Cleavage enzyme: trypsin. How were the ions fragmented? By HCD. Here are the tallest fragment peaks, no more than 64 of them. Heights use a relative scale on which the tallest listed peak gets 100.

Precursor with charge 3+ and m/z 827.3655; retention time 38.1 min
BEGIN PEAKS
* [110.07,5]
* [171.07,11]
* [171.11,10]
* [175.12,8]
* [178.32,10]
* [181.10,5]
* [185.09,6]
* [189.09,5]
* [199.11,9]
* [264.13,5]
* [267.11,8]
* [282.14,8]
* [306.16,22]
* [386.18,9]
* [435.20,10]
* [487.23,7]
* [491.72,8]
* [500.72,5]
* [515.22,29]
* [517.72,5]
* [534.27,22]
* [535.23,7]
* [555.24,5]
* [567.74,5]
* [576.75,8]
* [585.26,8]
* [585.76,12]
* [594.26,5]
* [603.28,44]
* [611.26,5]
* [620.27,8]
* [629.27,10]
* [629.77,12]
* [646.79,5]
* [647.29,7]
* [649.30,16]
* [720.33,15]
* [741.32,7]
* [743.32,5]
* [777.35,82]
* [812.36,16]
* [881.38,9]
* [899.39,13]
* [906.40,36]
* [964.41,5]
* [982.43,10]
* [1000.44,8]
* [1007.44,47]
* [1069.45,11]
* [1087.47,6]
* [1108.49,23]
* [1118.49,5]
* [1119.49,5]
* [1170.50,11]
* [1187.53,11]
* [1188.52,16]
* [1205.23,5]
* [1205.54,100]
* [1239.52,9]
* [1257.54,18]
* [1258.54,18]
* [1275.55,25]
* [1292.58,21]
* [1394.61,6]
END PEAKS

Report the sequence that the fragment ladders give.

From precursor m/z 827.3655 and charge 3+, the neutral mass comes to 2479.075 Da.

y ladder, read from the C-terminal end, beginning with water plus a proton (19.018):
y1 175.12: +156.10 = R
y2 306.16: +131.04 = M
y3 435.20: +129.04 = E
y4 534.27: +99.07 = V
y5 649.30: +115.03 = D
y6 720.33: +71.03 = A
y7 777.35: +57.02 = G
y8 906.40: +129.05 = E
y9 1007.44: +101.04 = T
y10 1108.49: +101.05 = T
y11 1205.54: +97.05 = P
y12 1292.58: +87.04 = S
Interval from the last y ion to the full peptide (MH+): 1187.50 = an unassigned stretch

b series, read from the N-terminus, starting from a proton (1.007):
b? 386.18: +385.17 = an unassigned stretch
b? 515.22: +129.04 = E
b? 741.32: +226.10 = a gap that fits E + P (order open)
b? 812.36: +71.04 = A
b? 899.39: +87.03 = S
b? 1000.44: +101.05 = T
b? 1087.47: +87.03 = S
b? 1188.52: +101.05 = T
b? 1275.55: +87.03 = S

Partial sequence: [385.17 Da]E[226.10 Da]ASTSTSPTTEGADVEMR.

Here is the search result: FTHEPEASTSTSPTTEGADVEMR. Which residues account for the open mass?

385.17 = FTH (calculated 385.175)
226.10 = PE (calculated 226.095)
Peptide mass: 2479.081 Da (calculated).

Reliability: near certain
Peaks accounted for:
- 1205.54: y11
- 777.35: y7
- 1007.44: y9
- 603.28: y11²⁺
- 906.40: y8
- 515.22: b4
- 1275.55: b12
- 1108.49: y10
- 306.16: y2
- 534.27: y4
- 1292.58: y12
- 1258.54: b12-H2O 13C
- 1257.54: b12-H2O
- 1188.52: b11
- 649.30: y5
- 812.36: b7
- 720.33: y6
- 899.39: b8
- 629.77: b12-H2O²⁺ 13C
- 1187.53: y11-H2O
- 171.07: internal ST-H2O
- 1069.45: b10-H2O
- 1170.50: b11-H2O
- 435.20: y3
- 982.43: b9-H2O
- 171.11: internal PT-CO
- 629.27: b12-H2O²⁺
- 386.18: b3
- 881.38: b8-H2O
- 199.11: internal PT
- 175.12: y1
- 491.72: b9-H2O²⁺
- 1000.44: b9
- 267.11: internal HE
- 647.29: y12²⁺ 13C
- 535.23: b10-H2O²⁺
- 741.32: b6
- 487.23: a4
- 1087.47: b10
- 185.09: internal SP
- 646.79: y12²⁺
- 189.09: internal ST
- 500.72: b9²⁺
- 181.10: internal PT-H2O
- 110.07: immonium H
- 594.26: b5-H2O